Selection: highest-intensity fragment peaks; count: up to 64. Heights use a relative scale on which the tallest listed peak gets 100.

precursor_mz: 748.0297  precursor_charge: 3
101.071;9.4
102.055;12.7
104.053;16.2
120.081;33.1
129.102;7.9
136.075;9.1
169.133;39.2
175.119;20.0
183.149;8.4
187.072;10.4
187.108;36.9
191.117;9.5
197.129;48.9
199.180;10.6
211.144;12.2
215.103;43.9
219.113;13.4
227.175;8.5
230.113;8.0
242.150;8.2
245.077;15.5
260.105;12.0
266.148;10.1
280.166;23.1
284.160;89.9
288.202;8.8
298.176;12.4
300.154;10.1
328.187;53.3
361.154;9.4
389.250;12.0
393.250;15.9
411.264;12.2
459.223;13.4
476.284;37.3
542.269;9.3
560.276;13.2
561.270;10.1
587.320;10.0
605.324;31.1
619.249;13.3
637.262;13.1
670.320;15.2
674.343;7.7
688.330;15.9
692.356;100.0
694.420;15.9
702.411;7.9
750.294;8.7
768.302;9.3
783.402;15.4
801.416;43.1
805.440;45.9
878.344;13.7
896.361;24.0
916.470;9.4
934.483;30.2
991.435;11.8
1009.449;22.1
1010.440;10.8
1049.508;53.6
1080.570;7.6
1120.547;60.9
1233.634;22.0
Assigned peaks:
  175.12 y1
  288.20 y2
  389.25 y3
  476.28 y4
  605.32 y5
  692.36 y6
  805.44 y7
  934.48 y8
  1049.51 y9
  1120.55 y10
  1233.63 y11
  219.11 b2
  637.26 b6
  768.30 b7
  896.36 b8
  1009.45 b9
  587.32 y5-H2O
  674.34 y6-H2O
  916.47 y8-H2O
  619.25 b6-H2O
  750.29 b7-H2O
  878.34 b8-H2O
  991.44 b9-H2O
  191.12 a2
  187.07 internal-EG
  199.18 internal-IL-CO
  227.18 internal-IL
  242.15 internal-QI
  245.08 internal-DE
  260.11 internal-MQ
  300.15 internal-LAD
  101.07 immonium Q
  102.06 immonium E
  104.05 immonium M
  120.08 immonium F
Peptide matches:
  FATEGMMQILADELSESTIR - very high, 99%
Modified residues: none | Calculated monoisotopic mass: 2241.0657 Da | Explained intensity: 54% | Cleavages seen: 15 of 19 | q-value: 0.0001 | Protein's organism: Vibrio cholerae | Observed mass: 2241.067 Da | Order taken from the database: F1-A2, T3-M6

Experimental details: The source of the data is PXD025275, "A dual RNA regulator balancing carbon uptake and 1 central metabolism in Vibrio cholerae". The biological source of the sample is Vibrio cholerae O1 biovar El Tor str. N16961. Sample conditions: material: cell lysate immunoprecipitate; genotype: wild type with empty vector control; treatment: anti-FLAG pull-down; medium: LB; time: mid-log phase. Digestion enzyme: trypsin. Which instrument and fragmentation? Q Exactive Plus and HCD.